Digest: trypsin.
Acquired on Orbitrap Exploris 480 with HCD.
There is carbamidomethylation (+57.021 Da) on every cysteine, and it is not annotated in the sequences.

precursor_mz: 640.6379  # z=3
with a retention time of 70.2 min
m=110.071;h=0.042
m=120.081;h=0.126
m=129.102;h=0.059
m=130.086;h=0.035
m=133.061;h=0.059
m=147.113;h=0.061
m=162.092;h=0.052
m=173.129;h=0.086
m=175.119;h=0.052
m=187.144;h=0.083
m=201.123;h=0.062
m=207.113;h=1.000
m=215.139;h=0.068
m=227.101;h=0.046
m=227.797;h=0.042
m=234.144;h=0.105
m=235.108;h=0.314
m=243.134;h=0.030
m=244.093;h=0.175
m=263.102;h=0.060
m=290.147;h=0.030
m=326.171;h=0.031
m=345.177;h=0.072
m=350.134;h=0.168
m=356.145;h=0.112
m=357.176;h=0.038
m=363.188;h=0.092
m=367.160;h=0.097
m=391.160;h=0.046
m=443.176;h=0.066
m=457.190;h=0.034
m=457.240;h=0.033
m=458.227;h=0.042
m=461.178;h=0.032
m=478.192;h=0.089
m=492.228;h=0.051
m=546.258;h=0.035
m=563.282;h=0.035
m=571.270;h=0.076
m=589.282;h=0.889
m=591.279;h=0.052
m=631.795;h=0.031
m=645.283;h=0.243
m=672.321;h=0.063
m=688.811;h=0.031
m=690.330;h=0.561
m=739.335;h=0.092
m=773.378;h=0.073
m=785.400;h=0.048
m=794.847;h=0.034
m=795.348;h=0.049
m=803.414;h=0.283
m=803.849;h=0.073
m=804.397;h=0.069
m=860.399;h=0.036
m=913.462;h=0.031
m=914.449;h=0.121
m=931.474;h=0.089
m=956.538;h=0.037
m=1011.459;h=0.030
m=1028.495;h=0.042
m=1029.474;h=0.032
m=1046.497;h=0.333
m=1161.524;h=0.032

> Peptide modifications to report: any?
Negative.

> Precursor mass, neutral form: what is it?
1918.892 Da, from (m/z − 1.00728) × 3.

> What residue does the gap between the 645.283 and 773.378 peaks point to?
The gap is 128.095, which matches lysine (K), residue mass 128.095.

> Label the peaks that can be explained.
y1 +R	175.119
y2 +D	290.147
y5 +PEE	645.283
y6 +K	773.378
y8 +CL	1046.497
y9 +D	1161.524
y10(2+) +T	631.795
y11(2+) +N	688.811
y12(2+) +T	739.335
y13(2+) +E	803.849
y14(2+) +L	860.399
b2 +VT	201.123
y8-18	1028.495
y8-17	1029.474
y13-18(2+)	794.847
y13-17(2+)	795.348
a2	173.129

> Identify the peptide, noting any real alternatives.
VTLETNTDCLKPEEDR 0.99
Probably mixed in: SFDQLTPEESK (2+, m/z 640.80): y1 147.113, y2 234.144, b2 235.108, b3 350.134, y3 363.188, b4 478.192, y4 492.228, y5 589.282, b5 591.279, y6 690.330, y7 803.414, y8 931.474